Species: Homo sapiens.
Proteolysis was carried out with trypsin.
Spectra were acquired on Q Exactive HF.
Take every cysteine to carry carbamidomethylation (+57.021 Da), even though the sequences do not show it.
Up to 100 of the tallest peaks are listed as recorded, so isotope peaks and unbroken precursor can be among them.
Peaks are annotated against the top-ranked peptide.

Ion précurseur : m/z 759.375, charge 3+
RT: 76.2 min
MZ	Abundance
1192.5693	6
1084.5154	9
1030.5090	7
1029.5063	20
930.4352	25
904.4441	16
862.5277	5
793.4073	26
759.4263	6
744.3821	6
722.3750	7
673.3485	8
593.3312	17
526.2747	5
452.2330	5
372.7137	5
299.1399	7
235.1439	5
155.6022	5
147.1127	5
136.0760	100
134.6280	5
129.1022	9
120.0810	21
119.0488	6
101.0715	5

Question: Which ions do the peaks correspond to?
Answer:
- y1 +K, 147.1127
- y5, 593.3312
- y6 +E, 722.3750
- y7 +A, 793.4073
- y9 +YQ, 1084.5154
- b5, 526.2747
- b6 +F, 673.3485
- b7 +A, 744.3821
- b9 +GE, 930.4352
- b10 +V, 1029.5063
- b11 +Y, 1192.5693
- y1-H2O, 129.1022
- y8-NH3, 904.4441
- y8-H2O++, 452.2330
- immonium Q, 101.0715
- immonium F, 120.0810
- immonium Y, 136.0760
- b10 13C, 1030.5090

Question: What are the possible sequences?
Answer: FGIAHFAGEVYYQAEGFLEK
Probability correct: 0.99

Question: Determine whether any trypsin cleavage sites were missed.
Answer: Count: 0.

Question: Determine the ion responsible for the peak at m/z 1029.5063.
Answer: m/z 1029.5063 = b10; the first 10 residues (FGIAHFAGEV), charge 1+.

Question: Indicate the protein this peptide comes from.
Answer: Unconventional myosin-VIIb (MYO7B, Q6PIF6), residues 549 to 568.